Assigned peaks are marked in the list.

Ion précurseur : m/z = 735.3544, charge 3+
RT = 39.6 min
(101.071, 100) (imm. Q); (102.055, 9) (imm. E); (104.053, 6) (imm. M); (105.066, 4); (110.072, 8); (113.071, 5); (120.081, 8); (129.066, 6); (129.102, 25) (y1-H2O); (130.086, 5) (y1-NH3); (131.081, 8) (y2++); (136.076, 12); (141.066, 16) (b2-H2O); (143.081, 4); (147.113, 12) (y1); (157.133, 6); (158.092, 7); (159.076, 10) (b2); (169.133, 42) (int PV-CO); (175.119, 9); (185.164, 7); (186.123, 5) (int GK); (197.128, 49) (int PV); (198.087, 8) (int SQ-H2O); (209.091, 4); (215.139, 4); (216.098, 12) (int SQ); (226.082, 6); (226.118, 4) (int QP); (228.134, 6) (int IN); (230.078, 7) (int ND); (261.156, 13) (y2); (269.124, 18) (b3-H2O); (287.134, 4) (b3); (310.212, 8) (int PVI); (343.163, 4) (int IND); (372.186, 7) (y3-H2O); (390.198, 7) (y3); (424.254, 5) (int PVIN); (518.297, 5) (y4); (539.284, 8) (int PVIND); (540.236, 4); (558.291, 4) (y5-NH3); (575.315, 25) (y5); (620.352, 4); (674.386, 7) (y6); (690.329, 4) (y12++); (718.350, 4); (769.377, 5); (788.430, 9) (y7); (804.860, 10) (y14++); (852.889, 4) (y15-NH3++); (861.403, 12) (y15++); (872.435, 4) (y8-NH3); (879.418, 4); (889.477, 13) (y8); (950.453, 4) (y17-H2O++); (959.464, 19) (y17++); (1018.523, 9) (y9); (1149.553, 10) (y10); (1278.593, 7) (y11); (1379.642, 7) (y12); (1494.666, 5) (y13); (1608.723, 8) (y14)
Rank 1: ASQPVINDTEMETNVGKENK
Est. probability: 0.99
Modifications: none | Elemental formula: C90H150N26O36S | Precursor mass error: -0.6 ppm | Intensity explained: 84% | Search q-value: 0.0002 | Protein: Something that sticks like glue, isoform A (snama, Q9XZ21) | Position in protein: 789-808 | Neutral mass: 2203.041 Da

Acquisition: The sample comes from Drosophila melanogaster. The proteins were cleaved with trypsin. Setup: Q Exactive, HCD.